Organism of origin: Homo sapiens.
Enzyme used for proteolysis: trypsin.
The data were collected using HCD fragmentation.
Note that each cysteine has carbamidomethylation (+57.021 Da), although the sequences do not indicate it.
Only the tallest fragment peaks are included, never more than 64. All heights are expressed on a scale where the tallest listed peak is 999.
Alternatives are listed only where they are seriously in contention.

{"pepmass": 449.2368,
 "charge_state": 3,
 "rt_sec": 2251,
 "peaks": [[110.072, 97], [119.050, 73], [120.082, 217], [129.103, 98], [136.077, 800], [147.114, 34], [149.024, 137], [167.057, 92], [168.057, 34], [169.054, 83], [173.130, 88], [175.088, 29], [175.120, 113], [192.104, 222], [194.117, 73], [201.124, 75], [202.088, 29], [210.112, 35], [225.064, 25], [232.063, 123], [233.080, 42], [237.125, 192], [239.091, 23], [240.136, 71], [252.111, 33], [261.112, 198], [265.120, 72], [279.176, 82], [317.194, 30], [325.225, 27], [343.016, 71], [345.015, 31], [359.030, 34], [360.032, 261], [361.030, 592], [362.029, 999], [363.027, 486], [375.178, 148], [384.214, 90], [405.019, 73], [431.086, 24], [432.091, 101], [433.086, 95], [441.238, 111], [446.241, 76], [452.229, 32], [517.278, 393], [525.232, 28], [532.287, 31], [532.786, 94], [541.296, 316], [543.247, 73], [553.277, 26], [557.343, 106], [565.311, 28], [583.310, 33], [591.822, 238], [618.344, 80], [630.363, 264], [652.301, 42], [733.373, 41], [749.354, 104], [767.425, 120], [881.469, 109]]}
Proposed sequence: YTSLNHLAQ(deam)AAR, near certain, 99%
Elemental formula: C58H92N18O19
Precursor mass error: +7.4 ppm
Intensity explained: 37%
Measured neutral mass: 1344.689 Da
Ions assigned: 110.072 [imm H] | 136.077 [imm Y] | 175.120 [y1] | 237.125 [a2] | 265.120 [b2] | 317.194 [y3] | 384.214 [y7^2] | 441.238 [y8^2] | 446.241 [y4] | 452.229 [internal SLNH] | 517.278 [y5] | 532.287 [y10-H2O^2] | 532.786 [y10-NH3^2] | 541.296 [y10^2] | 583.310 [y11-NH3^2] | 591.822 [y11^2] | 630.363 [y6] | 767.425 [y7] | 881.469 [y8]